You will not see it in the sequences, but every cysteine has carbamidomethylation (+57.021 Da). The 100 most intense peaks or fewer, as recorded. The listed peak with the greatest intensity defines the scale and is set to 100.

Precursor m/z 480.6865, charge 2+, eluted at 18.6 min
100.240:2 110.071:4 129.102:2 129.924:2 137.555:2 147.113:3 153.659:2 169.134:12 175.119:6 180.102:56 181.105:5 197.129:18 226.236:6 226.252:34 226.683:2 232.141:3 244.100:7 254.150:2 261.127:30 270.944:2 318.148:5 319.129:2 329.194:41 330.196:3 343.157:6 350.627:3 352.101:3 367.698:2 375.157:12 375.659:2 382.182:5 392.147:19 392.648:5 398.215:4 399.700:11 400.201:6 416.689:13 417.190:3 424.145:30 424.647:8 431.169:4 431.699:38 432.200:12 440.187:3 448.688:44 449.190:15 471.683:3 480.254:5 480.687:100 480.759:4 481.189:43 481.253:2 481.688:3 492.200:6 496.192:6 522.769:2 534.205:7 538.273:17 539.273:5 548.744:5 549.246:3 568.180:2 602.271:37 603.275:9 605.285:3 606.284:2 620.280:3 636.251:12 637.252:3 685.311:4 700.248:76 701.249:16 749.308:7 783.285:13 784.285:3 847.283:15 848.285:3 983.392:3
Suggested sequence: LM(ox)GM(ox)S(ph)PGR
P(correct): 99%
Modifications: oxidation on M2, oxidation on M4 and phosphorylation on S5
Elemental formula: C34H62N11O15PS2
Theoretical neutral mass: 959.3606 Da
Precursor mass error: -2.2 ppm
Explained intensity: 72%
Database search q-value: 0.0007
Precursor neutral mass: 959.358 Da
Order not fixed by the main ion series: none
Identified fragments: 175.119 y1, 197.129 b2-CH4SO, 232.141 y2, 254.150 b3-CH4SO, 261.127 b2, 318.148 b3, 329.194 y3, 330.196 y3 13C, 350.627 y6++, 352.101 M(ox)GM(ox) internal, 375.157 y7-H3PO4++, 375.659 y7-H3PO4++ 13C, 392.147 y7-CH4SO++, 392.648 y7-CH4SO++ 13C, 398.215 y4-H3PO4, 424.145 y7++, 424.647 y7++ 13C, 431.699 parent-H3PO4++, 432.200 parent-H3PO4++ 13C, 448.688 parent-CH4SO++, 449.190 parent-CH4SO++ 13C, 471.683 parent-H2O++, 480.687 parent++, 481.189 parent++ 13C, 481.688 parent++ 13C2, 496.192 y4, 534.205 b5-H3PO4, 568.180 b5-CH4SO, 602.271 y6-H3PO4, 603.275 y6-H3PO4 13C, 636.251 y6-CH4SO, 637.252 y6-CH4SO 13C, 700.248 y6, 701.249 y6 13C, 749.308 y7-H3PO4, 783.285 y7-CH4SO, 784.285 y7-CH4SO 13C, 847.283 y7, 848.285 y7 13C

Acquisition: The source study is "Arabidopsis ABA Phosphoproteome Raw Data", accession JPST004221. Species: Arabidopsis thaliana. Recorded for this sample: strain: Col-0; genotype: wild type; material: shoot; treatment: abscisic acid (ABA); dose: 50 µM; time: 90 min; extract: phosphopeptide enrichment (HAMMOC). Protein digestion was performed with trypsin. The peptide ions were fragmented by HCD; the mass spectrometer was Q Exactive.